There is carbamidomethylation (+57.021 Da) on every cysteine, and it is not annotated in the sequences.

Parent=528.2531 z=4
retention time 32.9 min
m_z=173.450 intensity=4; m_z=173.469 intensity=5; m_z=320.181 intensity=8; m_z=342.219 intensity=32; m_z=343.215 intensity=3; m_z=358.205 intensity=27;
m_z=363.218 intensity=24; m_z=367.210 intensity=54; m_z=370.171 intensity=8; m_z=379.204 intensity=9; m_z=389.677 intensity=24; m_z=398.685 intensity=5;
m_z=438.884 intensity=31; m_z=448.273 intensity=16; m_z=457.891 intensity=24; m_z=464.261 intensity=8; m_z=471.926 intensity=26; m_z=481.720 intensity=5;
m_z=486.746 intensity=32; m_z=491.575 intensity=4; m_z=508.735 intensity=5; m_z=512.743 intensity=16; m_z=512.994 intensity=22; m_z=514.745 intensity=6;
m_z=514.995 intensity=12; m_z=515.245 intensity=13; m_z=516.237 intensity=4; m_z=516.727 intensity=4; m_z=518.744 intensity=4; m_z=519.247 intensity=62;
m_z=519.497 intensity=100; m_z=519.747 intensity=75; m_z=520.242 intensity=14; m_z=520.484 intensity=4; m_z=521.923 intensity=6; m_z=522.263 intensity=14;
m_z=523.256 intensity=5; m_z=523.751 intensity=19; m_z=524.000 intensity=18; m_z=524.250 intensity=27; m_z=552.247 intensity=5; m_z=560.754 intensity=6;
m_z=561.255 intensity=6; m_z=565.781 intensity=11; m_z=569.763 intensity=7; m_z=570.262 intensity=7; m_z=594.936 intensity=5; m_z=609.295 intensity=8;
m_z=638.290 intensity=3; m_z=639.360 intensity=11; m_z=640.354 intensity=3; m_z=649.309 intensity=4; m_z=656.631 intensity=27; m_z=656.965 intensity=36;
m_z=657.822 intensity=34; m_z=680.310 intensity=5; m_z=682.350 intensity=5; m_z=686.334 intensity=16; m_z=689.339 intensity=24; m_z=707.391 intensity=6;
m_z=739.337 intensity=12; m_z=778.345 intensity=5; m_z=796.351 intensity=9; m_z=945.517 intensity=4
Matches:
* HTVENGTGPSSAPDRGVN(deam)GTR (0.75)
Measured neutral mass: 2108.983 Da
Peak annotations:
657.822: y13++
486.746: y9++
438.884: y13+++
524.250: parent-NH3++++ M+1
457.891: y14+++
389.677: b8-H2O++
523.751: parent-H2O++++
524.000: parent-NH3++++
686.334: y14++
522.263: y10++
739.337: b7
565.781: y11++
796.351: b8
609.295: y12++
370.171: b7++
570.262: b12++ M+1
569.763: b12++
561.255: b12-H2O++ M+1
560.754: b12-H2O++
398.685: b8++
778.345: b8-H2O
481.720: b10-H2O++
491.575: y15+++
649.309: y13-NH3++
638.290: b6

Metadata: Origin (species): Mus musculus. Conditions of this sample: run type: fraction series; strain: C57BL/6; material: hippocampus; extract: synaptosome fraction; treatment: DSSO cross-linking; fraction: SCX fraction 17. Digestion was done with trypsin. Run on LTQ Orbitrap Elite, fragmented with CID.